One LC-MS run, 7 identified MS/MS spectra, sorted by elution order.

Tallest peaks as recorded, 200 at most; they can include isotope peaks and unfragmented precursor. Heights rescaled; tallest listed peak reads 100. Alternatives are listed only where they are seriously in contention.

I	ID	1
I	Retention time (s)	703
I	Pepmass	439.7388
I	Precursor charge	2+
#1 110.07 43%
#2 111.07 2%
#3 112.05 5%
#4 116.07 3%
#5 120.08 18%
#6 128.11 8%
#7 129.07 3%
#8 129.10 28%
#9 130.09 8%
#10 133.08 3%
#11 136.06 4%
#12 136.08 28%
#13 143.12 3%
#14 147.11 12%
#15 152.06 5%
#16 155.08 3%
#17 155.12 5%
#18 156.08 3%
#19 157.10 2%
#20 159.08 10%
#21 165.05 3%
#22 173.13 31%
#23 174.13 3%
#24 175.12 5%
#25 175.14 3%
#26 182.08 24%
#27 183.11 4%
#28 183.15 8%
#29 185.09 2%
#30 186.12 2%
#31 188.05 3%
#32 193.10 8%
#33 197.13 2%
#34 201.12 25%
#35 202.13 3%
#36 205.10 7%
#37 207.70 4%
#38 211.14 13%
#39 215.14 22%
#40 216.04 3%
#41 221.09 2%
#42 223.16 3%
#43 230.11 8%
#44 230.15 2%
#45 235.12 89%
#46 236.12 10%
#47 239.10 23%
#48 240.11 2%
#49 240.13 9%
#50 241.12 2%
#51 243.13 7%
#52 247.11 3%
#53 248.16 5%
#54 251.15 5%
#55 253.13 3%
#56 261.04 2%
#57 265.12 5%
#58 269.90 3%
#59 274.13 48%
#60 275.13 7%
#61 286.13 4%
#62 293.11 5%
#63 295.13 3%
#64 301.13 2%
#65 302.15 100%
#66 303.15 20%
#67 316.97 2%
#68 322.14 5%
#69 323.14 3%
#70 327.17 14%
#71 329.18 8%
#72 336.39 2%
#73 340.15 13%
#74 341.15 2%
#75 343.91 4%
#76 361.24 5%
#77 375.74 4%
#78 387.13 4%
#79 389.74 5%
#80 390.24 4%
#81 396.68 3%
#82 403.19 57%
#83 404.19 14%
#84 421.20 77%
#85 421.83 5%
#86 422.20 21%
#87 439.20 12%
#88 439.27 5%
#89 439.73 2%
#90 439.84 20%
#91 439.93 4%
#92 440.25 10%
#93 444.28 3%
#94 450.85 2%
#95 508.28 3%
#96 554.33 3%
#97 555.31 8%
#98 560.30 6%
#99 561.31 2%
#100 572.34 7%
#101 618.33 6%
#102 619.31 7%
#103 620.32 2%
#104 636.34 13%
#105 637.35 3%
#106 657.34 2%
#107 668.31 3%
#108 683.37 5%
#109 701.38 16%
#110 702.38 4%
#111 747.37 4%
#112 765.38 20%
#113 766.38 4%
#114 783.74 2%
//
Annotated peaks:
147.11	y1 +K
248.16	y2 +T
361.24	y3 +L
508.28	y4 +M(+15.99)
636.34	y5 +Q
765.38	y6 +E
243.13	b2 +IE
129.10	y1-18
130.09	y1-17
230.15	y2-18
444.28	y4-64
572.34	y5-64
618.33	y5-18
619.31	y5-17
701.38	y6-64
747.37	y6-18
215.14	a2
620.32	y5-17+i
637.35	y5+i
702.38	y6-64+i
766.38	y6+i
Proposed peptide: IEQM(+15.99)LTK (90%)
PTMs: oxidation on M4 | Neutral mass: 877.463 Da

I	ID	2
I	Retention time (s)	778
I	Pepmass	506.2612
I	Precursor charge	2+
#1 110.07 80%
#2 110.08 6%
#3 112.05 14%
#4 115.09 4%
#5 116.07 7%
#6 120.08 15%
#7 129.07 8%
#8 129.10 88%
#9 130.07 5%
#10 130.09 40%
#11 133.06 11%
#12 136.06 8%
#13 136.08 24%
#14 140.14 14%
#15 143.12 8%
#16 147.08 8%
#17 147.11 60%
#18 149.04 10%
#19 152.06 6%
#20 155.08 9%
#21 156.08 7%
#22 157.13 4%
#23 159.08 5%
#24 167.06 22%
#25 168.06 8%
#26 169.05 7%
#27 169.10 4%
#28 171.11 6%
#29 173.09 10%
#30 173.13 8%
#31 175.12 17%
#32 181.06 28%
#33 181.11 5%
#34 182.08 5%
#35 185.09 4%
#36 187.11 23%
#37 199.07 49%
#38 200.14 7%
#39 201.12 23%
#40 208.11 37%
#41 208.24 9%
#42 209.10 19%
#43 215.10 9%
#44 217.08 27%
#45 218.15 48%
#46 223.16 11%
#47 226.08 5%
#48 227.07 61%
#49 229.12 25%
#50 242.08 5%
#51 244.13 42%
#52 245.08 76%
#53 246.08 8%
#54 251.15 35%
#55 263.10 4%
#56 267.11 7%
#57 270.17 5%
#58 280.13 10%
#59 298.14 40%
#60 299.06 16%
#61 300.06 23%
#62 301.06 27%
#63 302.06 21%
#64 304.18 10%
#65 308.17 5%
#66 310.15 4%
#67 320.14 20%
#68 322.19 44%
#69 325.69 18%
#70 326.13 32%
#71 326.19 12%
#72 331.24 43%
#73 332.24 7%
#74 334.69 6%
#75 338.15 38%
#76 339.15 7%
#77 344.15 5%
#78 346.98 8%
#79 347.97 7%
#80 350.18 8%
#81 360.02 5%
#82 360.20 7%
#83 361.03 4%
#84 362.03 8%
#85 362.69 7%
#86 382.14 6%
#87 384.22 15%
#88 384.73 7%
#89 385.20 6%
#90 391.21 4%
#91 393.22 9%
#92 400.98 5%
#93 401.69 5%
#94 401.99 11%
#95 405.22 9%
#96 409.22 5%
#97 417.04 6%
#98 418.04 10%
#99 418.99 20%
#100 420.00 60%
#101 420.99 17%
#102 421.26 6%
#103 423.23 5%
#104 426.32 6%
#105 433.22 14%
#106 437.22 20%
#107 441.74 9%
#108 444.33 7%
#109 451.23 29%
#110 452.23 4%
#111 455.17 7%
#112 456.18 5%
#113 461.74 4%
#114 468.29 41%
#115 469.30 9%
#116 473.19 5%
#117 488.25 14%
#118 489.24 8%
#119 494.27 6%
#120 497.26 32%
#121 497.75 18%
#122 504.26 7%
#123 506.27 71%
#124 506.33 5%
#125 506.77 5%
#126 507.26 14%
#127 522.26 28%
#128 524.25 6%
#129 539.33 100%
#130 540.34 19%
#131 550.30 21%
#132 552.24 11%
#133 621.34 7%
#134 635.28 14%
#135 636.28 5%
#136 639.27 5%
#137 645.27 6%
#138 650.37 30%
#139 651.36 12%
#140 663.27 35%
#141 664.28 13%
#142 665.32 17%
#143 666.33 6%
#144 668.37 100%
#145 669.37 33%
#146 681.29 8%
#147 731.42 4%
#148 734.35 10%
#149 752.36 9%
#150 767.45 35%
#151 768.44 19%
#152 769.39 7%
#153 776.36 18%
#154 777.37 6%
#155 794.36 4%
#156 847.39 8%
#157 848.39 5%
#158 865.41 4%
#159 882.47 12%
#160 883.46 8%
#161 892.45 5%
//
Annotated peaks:
147.11	y1 +K
218.15	y2 +A
331.24	y3 +L
468.29	y4 +H
539.33	y5 +A
270.17	y5^2
668.37	y6 +E
334.69	y6^2
767.45	y7 +V
384.22	y7^2
882.47	y8 +D
441.74	y8^2
245.08	b2 +ED
344.15	b3 +V
473.19	b4 +E
681.29	b6 +AH
794.36	b7 +L
865.41	b8 +A
129.10	y1-18
130.09	y1-17
200.14	y2-18
201.12	y2-17
650.37	y6-18
325.69	y6-18^2
433.22	y8-17^2
227.07	b2-18
326.13	b3-18
455.17	b4-18
663.27	b6-18
776.36	b7-18
847.39	b8-18
217.08	a2
497.26	precursor-18^2
181.11	AH-28 internal
187.11	DV-28 internal
209.10	AH internal
215.10	DV internal
223.16	HL-28 internal
229.12	VE internal
251.15	HL internal
320.14	EAH-18 internal
322.19	AHL internal
338.15	EAH internal
393.22	AHLA internal
437.22	VEAH internal
451.23	EAHL internal
110.07	imm(H)
246.08	b2+i
326.19	y6-18^2+i
332.24	y3+i
339.15	EAH internal+i
384.73	y7^2+i
452.23	EAHL internal+i
469.30	y4+i
497.75	precursor-18^2+i
540.34	y5+i
664.28	b6-18+i
669.37	y6+i
768.44	y7+i
777.37	b7-18+i
848.39	b8-18+i
Proposed peptide: EDVEAHLAK (99%)
PTMs: none | Neutral mass: 1010.508 Da

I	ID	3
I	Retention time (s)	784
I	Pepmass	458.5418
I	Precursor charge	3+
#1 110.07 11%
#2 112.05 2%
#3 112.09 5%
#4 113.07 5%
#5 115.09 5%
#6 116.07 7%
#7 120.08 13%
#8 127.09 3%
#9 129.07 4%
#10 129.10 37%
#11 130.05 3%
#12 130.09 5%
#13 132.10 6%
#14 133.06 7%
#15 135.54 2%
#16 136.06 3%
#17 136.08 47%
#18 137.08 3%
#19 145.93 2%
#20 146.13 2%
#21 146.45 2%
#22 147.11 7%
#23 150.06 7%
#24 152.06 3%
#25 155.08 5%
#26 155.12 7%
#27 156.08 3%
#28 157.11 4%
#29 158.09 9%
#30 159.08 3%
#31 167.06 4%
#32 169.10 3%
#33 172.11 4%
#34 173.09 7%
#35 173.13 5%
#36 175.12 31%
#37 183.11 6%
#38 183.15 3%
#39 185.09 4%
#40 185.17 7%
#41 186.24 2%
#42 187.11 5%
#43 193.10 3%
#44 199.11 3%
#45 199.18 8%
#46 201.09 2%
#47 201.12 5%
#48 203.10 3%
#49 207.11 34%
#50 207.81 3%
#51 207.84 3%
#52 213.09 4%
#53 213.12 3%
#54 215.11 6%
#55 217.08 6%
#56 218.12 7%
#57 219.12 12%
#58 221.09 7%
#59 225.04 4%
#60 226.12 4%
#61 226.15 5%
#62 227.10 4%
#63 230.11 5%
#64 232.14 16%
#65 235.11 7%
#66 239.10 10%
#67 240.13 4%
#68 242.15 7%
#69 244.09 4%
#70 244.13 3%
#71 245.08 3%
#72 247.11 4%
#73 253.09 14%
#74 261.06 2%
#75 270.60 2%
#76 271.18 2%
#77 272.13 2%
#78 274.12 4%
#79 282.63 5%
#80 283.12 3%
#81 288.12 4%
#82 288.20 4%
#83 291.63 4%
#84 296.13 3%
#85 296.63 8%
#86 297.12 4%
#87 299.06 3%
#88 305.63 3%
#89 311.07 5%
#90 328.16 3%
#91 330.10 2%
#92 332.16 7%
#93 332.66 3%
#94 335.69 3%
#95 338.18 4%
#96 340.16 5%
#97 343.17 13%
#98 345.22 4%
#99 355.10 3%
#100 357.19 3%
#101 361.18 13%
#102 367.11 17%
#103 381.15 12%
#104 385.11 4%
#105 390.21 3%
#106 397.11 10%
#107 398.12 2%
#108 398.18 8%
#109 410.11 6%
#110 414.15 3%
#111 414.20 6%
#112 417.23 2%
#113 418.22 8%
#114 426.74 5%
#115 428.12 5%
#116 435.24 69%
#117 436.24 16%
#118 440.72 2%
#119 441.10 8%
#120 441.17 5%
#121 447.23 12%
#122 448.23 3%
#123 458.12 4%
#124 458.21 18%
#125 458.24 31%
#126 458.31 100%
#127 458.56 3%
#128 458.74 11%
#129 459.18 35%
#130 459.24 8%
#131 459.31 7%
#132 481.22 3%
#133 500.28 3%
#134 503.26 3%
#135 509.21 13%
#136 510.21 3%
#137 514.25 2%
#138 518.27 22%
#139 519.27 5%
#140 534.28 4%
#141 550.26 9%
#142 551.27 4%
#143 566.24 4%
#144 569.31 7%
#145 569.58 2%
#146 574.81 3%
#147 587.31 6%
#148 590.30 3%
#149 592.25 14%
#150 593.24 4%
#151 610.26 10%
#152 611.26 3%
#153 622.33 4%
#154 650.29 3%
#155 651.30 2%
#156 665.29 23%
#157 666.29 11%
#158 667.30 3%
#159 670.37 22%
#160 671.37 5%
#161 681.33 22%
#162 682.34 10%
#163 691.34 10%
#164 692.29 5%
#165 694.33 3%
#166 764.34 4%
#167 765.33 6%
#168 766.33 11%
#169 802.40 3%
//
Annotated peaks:
175.12	y1 +R
338.18	y2 +Y
435.24	y3 +P
218.12	y3^2
550.26	y4 +D
665.29	y5 +D
253.09	b2 +DH
381.15	b3 +Q
509.21	b4 +Q
610.26	b5 +T
305.63	b5^2
157.11	y1-18
158.09	y1-17
592.25	b5-18
296.63	b5-18^2
297.12	b5-17^2
692.29	b6-17
481.22	a4
110.07	imm(H)
112.09	imm(R-17)
136.08	imm(Y)
137.08	imm(Y)+i
436.24	y3+i
510.21	b4+i
551.27	y4+i
611.26	b5+i
666.29	y5+i
Proposed peptide: DHQQTVDDPYR (99%)
PTMs: none | Neutral mass: 1372.604 Da

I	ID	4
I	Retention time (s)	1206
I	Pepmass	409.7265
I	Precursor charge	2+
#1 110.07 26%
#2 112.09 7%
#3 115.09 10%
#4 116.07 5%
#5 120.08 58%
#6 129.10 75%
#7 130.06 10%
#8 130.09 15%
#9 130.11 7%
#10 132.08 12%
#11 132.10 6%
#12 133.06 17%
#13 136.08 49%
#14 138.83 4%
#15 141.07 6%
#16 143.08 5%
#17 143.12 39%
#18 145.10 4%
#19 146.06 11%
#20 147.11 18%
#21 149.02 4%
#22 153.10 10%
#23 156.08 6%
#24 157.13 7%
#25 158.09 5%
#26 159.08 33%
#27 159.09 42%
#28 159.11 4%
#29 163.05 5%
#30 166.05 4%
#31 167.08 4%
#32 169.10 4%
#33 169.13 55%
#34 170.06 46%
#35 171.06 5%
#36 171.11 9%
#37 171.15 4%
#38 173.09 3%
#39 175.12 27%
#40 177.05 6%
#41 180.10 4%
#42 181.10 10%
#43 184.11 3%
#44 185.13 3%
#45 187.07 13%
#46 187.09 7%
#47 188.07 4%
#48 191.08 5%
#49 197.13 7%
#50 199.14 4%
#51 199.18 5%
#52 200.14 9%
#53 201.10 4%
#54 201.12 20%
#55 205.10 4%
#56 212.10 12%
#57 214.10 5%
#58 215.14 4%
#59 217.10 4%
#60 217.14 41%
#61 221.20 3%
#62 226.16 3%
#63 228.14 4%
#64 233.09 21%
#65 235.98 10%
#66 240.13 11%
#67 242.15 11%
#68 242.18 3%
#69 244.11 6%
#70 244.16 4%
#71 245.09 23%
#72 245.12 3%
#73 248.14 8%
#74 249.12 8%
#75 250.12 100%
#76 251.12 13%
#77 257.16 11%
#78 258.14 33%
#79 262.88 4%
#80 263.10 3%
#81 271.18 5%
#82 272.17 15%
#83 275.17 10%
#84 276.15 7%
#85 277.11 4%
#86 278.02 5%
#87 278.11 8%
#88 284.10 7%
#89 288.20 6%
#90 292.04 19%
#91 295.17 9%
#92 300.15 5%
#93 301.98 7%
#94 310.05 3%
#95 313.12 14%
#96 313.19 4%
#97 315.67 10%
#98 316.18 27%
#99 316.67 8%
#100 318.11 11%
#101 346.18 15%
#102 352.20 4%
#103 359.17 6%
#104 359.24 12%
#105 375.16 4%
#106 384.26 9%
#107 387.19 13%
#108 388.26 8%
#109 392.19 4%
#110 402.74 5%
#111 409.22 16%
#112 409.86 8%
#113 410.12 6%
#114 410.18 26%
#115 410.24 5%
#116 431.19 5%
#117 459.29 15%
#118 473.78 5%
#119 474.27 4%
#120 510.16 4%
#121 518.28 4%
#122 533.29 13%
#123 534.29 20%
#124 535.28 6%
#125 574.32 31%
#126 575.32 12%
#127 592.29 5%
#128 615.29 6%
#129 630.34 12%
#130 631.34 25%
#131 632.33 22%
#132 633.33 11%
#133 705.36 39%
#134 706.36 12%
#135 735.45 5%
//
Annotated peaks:
147.11	y1 +K
275.17	y2 +Q
388.26	y3 +L
459.29	y4 +A
574.32	y5 +D
705.36	y6 +M
431.19	b4
129.10	y1-18
130.09	y1-17
257.16	y2-18
258.14	y2-17
217.14	a2
130.11	y1-18+i
575.32	y5+i
706.36	y6+i
Proposed peptide: IMDALQK (90%)
PTMs: none | Neutral mass: 817.438 Da

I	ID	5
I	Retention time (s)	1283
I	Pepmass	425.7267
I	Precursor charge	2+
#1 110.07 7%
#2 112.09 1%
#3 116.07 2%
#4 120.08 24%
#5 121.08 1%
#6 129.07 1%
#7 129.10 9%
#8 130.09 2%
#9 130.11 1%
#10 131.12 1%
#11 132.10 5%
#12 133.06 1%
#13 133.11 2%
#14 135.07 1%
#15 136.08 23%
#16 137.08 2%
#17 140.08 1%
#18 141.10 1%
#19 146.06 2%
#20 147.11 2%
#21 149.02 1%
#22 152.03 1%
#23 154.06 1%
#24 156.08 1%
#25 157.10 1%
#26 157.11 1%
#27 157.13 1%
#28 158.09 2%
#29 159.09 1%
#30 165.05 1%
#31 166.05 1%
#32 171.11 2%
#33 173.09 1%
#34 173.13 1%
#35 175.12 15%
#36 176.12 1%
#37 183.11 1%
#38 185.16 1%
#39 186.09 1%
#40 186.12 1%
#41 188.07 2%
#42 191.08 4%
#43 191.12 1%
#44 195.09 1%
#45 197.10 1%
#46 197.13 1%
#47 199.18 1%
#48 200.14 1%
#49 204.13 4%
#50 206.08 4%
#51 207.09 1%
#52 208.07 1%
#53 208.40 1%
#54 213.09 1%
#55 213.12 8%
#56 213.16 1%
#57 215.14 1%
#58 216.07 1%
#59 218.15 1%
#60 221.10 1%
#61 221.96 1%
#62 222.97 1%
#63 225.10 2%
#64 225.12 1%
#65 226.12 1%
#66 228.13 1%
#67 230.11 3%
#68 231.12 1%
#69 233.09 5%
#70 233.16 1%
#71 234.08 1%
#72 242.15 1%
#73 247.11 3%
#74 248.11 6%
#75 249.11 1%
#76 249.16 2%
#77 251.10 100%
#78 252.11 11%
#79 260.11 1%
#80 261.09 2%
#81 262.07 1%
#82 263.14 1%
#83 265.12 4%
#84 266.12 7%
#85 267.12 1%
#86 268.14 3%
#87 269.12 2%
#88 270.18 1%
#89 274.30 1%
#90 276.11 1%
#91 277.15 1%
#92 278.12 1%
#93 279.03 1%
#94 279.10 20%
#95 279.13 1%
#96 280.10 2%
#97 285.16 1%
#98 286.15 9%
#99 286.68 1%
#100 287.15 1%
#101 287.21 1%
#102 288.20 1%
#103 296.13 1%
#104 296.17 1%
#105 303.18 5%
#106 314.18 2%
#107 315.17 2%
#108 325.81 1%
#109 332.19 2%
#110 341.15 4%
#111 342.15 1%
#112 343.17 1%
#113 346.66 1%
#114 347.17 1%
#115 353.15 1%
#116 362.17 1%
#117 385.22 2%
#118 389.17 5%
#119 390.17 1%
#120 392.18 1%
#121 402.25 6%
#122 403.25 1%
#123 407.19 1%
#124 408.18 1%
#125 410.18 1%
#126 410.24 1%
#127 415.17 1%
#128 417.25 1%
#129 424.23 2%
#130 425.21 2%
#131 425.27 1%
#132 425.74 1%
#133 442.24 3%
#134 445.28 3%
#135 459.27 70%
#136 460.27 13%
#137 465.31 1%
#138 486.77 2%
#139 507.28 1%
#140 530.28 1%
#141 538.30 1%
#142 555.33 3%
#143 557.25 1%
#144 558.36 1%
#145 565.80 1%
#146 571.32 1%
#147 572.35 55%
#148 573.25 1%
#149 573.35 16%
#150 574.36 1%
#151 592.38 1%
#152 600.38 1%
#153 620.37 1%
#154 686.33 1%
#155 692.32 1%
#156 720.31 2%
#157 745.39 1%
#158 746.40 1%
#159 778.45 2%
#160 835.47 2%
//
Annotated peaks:
175.12	y1 +R
303.18	y2 +Q
402.25	y3 +V
459.27	y4 +G
572.35	y5 +L
286.68	y5^2
279.10	b2 +DY
392.18	b3 +L
157.11	y1-18
158.09	y1-17
286.15	y2-17
385.22	y3-17
442.24	y4-17
555.33	y5-17
261.09	b2-18
251.10	a2
129.10	GV-28 internal
157.10	GV internal
171.11	LG internal
200.14	VQ-28 internal
228.13	VQ internal
249.16	YL-28 internal
270.18	LGV internal
277.15	YL internal
285.16	GVQ internal
112.09	imm(R-17)
136.08	imm(Y)
130.11	GV-28 internal+i
137.08	imm(Y)+i
176.12	y1+i
252.11	a2+i
280.10	b2+i
403.25	y3+i
460.27	y4+i
573.35	y5+i
574.36	y5+2i
Proposed peptide: DYLGVQR (98%)
PTMs: none | Neutral mass: 849.439 Da

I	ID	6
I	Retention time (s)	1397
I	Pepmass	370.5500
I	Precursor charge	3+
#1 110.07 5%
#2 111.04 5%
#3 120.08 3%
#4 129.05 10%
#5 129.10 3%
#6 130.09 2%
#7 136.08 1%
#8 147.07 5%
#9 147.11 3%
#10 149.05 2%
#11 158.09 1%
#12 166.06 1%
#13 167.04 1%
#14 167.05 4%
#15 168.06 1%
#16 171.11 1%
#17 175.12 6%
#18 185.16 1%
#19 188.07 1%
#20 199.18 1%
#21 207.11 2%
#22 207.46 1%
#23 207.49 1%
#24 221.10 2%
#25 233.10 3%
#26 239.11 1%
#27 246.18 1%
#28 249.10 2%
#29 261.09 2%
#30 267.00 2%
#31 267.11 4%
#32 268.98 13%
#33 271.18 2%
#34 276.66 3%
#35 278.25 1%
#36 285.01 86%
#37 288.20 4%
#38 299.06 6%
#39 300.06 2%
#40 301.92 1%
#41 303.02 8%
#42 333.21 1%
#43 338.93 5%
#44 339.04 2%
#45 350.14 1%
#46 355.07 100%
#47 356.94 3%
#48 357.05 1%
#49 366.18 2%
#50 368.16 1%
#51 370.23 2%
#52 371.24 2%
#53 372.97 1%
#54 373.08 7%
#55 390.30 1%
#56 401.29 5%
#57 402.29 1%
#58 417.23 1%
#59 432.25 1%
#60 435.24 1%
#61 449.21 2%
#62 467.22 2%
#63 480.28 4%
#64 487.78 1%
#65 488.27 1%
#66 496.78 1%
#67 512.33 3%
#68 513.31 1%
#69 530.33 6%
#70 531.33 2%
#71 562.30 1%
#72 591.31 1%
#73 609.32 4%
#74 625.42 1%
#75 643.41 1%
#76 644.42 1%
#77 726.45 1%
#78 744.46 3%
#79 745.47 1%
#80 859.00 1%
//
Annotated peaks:
175.12	y1 +R
288.20	y2 +I
401.29	y3 +I
530.33	y4 +E
643.41	y5 +I
744.46	y6 +T
366.18	b3 +VEH
467.22	b4 +T
158.09	y1-17
271.18	y2-17
726.45	y6-18
432.25	y7-18^2
496.78	y8-18^2
449.21	b4-18
562.30	b5-18
110.07	imm(H)
402.29	y3+i
531.33	y4+i
644.42	y5+i
745.47	y6+i
Proposed peptide: VEHTIEIIR (90%)
PTMs: none | Neutral mass: 1108.628 Da

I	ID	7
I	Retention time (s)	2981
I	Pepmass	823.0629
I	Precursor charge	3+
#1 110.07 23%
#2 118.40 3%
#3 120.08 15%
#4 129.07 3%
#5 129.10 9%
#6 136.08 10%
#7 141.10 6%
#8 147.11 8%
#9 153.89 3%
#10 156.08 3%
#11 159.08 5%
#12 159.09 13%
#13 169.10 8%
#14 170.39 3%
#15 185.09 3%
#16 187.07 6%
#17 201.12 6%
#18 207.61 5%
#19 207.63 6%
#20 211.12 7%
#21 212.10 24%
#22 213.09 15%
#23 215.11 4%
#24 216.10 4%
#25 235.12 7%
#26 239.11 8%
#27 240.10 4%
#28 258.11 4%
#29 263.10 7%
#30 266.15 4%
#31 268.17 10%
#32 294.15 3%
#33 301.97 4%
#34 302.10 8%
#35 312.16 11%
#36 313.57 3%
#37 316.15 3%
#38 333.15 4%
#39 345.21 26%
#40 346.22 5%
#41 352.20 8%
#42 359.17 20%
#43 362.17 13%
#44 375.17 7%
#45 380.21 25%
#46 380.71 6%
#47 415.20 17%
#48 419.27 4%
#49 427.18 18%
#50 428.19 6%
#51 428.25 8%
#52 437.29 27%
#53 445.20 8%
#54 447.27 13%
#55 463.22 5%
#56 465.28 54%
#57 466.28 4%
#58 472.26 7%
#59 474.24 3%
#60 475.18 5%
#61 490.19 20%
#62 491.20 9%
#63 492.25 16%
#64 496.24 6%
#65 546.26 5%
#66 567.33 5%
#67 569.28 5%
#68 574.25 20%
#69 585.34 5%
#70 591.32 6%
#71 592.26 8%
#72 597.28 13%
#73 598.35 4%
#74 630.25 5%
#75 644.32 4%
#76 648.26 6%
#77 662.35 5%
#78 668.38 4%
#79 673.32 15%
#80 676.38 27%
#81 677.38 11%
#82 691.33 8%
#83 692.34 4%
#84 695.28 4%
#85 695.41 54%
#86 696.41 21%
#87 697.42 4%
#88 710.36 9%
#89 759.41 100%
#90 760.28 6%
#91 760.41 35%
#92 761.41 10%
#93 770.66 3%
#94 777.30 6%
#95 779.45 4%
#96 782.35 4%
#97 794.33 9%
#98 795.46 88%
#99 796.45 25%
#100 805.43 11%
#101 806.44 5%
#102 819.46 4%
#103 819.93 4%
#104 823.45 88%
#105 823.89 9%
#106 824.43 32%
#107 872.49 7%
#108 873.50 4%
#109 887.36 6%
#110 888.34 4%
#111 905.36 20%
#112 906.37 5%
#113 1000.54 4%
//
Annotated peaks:
147.11	y1 +K
345.21	y3 +PT
492.25	y4 +M(+15.99)
591.32	y5 +V
662.35	y6 +A
759.41	y7 +P
380.21	y7^2
872.49	y8 +I
1000.54	y9 +Q
592.26	b5
691.33	b6 +V
129.10	y1-18
428.25	y4-64
474.24	y4-18
598.35	y6-64
695.41	y7-64
213.09	b2-18
312.16	b3-18
427.18	b4-18
574.25	b5-18
673.32	b6-18
268.17	PAV internal
375.17	PNY internal
415.20	PAVM(+15.99) internal
490.19	PNYD internal
648.26	PNYDGT internal
120.08	imm(F)
136.08	imm(Y)
346.22	y3+i
380.71	y7^2+i
428.19	b4-18+i
692.34	b6+i
696.41	y7-64+i
760.41	y7+i
873.50	y8+i
Proposed peptide: ETVDFVPNYDGTEQIPAVM(+15.99)PTK (90%)
PTMs: oxidation on M19 | Neutral mass: 2466.167 Da

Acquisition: Protease used: trypsin. MS/MS on Q Exactive, fragmentation by HCD.